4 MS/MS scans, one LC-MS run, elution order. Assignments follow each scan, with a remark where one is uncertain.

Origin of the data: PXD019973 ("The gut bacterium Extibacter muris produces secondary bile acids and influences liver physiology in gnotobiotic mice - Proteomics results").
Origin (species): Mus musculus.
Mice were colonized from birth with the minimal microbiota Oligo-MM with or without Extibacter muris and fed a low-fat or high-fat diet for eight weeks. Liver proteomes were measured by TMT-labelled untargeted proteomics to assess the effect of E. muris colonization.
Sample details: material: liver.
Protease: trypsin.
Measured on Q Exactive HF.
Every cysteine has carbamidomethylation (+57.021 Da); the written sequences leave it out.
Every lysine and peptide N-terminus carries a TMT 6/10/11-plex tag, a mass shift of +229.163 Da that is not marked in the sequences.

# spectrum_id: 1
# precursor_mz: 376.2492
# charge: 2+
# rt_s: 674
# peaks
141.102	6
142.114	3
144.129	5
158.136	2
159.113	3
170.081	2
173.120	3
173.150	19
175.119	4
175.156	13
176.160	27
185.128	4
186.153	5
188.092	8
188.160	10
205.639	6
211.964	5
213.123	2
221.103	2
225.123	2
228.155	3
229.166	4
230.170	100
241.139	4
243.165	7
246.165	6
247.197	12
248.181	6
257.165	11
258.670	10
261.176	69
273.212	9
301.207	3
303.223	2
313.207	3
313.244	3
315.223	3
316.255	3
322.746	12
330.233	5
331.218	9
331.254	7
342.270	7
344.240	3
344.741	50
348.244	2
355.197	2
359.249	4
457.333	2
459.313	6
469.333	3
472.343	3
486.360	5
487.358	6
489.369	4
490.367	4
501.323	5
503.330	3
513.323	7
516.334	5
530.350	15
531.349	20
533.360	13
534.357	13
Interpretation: unknown

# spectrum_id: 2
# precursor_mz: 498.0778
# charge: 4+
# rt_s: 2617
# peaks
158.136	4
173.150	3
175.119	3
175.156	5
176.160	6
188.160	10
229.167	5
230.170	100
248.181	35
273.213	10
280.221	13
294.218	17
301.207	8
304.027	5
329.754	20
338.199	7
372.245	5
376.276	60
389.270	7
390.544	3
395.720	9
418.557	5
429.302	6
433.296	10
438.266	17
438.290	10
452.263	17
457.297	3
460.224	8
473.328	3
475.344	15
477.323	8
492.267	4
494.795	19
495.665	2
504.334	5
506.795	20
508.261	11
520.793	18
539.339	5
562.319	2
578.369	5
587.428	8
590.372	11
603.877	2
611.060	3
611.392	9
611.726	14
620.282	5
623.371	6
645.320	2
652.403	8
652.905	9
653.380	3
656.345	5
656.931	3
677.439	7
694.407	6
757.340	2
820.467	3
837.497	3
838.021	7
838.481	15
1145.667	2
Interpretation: unknown

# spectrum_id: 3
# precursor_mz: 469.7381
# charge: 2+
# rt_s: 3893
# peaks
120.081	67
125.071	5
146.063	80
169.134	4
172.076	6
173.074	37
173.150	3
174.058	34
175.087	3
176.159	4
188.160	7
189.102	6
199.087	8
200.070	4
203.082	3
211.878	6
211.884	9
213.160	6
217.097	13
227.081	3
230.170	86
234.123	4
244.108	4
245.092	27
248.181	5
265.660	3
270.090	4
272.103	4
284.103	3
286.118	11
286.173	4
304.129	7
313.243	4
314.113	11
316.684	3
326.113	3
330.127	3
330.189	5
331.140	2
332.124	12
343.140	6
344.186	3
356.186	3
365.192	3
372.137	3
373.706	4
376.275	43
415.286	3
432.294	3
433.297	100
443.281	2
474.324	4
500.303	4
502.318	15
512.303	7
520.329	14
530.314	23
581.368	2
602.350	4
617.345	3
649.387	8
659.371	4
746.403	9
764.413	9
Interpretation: no reliable match

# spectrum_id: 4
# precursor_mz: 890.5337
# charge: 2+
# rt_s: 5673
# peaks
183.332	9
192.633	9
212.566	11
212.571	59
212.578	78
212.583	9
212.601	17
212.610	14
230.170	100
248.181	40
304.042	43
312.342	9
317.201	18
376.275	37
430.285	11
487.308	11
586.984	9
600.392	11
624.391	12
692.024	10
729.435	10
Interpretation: no reliable match